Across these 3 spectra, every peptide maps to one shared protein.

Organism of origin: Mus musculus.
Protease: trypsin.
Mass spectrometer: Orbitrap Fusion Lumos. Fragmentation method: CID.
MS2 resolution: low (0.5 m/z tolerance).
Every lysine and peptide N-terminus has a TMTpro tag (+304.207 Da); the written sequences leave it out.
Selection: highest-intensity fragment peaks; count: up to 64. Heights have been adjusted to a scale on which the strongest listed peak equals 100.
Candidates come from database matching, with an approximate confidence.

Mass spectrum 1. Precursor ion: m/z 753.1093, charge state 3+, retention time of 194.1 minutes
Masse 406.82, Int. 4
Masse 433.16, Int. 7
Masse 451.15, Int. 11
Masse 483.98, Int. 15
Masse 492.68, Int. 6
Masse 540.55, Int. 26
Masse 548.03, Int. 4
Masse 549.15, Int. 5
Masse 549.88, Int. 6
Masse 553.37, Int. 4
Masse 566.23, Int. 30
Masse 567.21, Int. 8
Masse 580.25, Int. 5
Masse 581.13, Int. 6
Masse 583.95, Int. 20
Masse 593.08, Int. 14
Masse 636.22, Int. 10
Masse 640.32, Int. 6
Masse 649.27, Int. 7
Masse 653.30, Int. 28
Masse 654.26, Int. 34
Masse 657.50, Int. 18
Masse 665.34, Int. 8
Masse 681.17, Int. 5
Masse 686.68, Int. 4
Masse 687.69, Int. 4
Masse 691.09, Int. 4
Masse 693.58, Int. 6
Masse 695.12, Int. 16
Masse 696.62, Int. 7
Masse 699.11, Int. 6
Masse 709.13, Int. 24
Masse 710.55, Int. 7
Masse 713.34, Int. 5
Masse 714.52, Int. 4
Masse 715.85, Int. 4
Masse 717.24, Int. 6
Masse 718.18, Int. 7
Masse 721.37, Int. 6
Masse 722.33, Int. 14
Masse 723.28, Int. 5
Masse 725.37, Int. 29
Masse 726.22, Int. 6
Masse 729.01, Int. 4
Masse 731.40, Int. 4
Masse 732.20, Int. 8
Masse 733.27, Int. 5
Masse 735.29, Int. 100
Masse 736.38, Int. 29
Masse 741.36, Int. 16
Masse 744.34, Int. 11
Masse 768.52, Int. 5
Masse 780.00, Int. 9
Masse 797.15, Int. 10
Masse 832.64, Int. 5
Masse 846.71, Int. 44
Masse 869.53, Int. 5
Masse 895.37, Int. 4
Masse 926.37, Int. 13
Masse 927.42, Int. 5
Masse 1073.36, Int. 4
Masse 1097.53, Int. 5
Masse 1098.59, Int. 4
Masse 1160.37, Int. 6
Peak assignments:
y1 451.15
b8-H2O++ 540.55
y2 566.23
y2 isotope 567.21
b9-H2O++ 583.95
b9++ 593.08
b10-H2O++ 657.50
y3 665.34
b11++ 695.12
b4 713.34
y4 722.33
b13++ 797.15
b14++ 846.71
y6 926.37
b8 1097.53
b8 isotope 1098.59
Proposed peptide: VPVIVATISFGM(+15.99)GVDK (firm, 99%)

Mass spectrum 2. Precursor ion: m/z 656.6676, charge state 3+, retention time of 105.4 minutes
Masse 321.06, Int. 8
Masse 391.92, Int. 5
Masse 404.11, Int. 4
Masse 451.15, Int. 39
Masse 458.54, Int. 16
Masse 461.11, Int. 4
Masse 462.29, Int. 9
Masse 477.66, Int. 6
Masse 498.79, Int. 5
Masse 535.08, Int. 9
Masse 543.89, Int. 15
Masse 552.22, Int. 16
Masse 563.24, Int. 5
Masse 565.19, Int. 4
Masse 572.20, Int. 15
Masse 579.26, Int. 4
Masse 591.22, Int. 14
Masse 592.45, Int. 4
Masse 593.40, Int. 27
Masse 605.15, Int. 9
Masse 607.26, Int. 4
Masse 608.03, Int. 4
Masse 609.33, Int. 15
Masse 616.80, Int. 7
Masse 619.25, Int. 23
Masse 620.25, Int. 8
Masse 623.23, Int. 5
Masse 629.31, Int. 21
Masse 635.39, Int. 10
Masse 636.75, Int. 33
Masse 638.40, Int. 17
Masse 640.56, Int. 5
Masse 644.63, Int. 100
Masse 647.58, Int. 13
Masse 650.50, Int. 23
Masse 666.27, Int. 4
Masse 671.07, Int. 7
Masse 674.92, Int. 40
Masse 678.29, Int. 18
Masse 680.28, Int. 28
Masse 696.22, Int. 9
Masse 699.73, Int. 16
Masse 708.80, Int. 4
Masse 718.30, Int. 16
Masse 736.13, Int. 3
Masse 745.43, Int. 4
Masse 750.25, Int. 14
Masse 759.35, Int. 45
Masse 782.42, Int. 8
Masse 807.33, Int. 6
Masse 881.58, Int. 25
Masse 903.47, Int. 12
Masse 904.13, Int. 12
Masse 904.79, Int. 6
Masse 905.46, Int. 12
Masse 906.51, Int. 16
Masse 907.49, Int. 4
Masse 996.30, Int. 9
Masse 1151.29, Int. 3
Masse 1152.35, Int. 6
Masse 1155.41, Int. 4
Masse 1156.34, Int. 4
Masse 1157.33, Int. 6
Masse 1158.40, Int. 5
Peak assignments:
y1 451.15
b6++ 498.79
y2 552.22
b7-H2O++ 563.24
b7++ 572.20
y3-H2O 591.22
b3 605.15
y3 609.33
b8++ 636.75
y4-H2O 678.29
b9++ 680.28
y4 696.22
b10-H2O++ 699.73
b10++ 708.80
b4 718.30
b11-H2O++ 750.25
b11++ 759.35
y5-H2O 807.33
b5 881.58
b6 996.30
Proposed peptide: DGQLYDM(+15.99)ESGTK (firm, 99%)

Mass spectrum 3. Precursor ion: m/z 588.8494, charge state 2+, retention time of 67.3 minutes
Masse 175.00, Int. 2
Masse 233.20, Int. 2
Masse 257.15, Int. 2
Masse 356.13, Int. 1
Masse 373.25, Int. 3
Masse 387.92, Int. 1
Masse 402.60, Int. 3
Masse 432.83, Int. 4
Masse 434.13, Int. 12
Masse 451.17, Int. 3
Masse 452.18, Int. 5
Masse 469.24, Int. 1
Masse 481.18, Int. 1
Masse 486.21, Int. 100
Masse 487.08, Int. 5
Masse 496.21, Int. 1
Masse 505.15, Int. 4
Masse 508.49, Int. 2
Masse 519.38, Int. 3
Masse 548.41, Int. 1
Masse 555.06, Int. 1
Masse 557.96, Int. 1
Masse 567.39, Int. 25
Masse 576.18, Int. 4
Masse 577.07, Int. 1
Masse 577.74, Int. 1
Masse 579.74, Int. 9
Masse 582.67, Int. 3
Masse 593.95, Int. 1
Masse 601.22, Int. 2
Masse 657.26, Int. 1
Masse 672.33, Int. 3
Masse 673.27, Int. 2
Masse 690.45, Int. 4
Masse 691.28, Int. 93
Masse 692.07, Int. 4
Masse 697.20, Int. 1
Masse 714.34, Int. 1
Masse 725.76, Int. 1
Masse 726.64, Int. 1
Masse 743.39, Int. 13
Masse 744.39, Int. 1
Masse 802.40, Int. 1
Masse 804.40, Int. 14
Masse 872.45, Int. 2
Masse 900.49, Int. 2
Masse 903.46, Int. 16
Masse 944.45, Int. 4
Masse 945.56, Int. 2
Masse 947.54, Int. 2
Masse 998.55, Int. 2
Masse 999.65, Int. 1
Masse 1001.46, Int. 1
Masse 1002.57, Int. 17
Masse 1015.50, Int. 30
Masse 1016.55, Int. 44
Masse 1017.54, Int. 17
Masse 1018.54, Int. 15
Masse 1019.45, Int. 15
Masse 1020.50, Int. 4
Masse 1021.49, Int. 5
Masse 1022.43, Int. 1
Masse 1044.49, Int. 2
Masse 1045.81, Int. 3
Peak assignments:
y2-NH3 257.15
y3 373.25
b1 434.13
y4 486.21
y4 isotope 487.08
b2 505.15
b3 576.18
b3 isotope 577.07
precursor-H2O++ 579.74
y6 672.33
b4 691.28
y7 743.39
y7 isotope 744.39
b5 804.40
b6 903.46
b7 1002.57
Proposed peptide: EAADIVVR (firm, 99%)

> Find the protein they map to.
ATP-dependent DNA helicase Q5 (Recql5, Q8VID5).

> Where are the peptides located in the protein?
VPVIVATISFGMGVDK (311-326), DGQLYDMESGTK (615-626), EAADIVVR (905-912).

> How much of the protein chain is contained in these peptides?
36 of 982 residues; coverage 4%.